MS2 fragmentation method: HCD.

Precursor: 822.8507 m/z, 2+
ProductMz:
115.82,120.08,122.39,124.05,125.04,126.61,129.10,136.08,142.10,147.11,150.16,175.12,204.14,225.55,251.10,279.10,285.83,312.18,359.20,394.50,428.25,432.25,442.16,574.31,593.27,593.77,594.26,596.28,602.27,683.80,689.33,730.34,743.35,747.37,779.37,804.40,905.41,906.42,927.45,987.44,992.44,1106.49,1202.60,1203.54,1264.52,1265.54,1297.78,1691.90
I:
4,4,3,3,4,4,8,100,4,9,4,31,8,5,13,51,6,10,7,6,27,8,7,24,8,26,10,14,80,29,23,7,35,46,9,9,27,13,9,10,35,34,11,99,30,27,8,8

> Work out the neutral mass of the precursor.
Using (m/z − 1.00728) × 2, the mass is 1643.687 Da.

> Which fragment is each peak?
175.12 (y1+ +R); 312.18 (y2+ +H); 574.31 (y4+ +YV); 689.33 (y5+ +D); 905.41 (y7+ +SE); 992.44 (y8+ +S); 1106.49 (y9+ +N); 1203.54 (y10+ +P); 602.27 (y10++); 683.80 (y11++ +Y); 279.10 (b2+ +YD); 442.16 (b3+ +Y); 593.27 (y10-H2O++); 593.77 (y10-NH3++); 251.10 (a2+); 136.08 (Imm-Y)

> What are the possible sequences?
YDYPNSSEDYVHR
How sure: very high

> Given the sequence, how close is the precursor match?
With a calculated m/z of 822.8499, the error comes to +1.0 ppm.

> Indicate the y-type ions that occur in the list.
y1, y2, y4, y5, y7, y8, y9, y10 and y11.